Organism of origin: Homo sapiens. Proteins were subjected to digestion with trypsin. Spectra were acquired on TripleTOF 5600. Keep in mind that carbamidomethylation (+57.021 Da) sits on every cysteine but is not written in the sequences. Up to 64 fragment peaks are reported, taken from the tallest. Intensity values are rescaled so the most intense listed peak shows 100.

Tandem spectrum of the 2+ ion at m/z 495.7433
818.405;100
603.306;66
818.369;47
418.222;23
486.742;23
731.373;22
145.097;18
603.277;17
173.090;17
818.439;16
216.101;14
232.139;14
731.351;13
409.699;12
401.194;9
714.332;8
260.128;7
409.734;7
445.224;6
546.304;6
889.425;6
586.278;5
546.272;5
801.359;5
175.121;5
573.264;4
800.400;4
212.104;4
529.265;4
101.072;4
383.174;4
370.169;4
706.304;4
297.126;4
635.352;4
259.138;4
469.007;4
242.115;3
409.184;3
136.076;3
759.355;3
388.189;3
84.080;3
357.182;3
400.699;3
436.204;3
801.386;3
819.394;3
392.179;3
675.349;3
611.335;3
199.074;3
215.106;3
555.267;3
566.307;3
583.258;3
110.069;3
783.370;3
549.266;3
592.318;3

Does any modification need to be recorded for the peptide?
Modifications to report: none.

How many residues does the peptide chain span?
The peptide has 9 residues.

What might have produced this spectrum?
TASQGQWGR, 0.99

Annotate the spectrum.
818.405: y7; 603.306: y5; 418.222: y3; 486.742: precursor-H2O++; 145.097: a2; 173.090: b2; 216.101: SQ internal; 232.139: y2; 731.351: y6; 409.699: y7++; 401.194: y3-NH3; 714.332: y6-NH3; 260.128: b3; 445.224: y8++; 889.425: y8; 586.278: y5-NH3; 546.272: y4; 801.359: y7-NH3; 175.121: y1; 573.264: b6; 800.400: y7-H2O; 529.265: y4-NH3; 101.072: immonium Q; 370.169: b4-H2O; 242.115: b3-H2O; 759.355: b7; 388.189: b4; 400.699: y7-H2O++; 436.204: y8-H2O++

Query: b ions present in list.
b2, b3, b4, b6 and b7.

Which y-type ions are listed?
y1, y2, y3, y4, y5, y6, y7 and y8.

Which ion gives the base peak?
m/z 818.405 is identified as y7, representing the last 7 residues (SQGQWGR), charge 1+.

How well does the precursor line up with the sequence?
Error in ppm: +4.2 (calculated m/z 495.7412).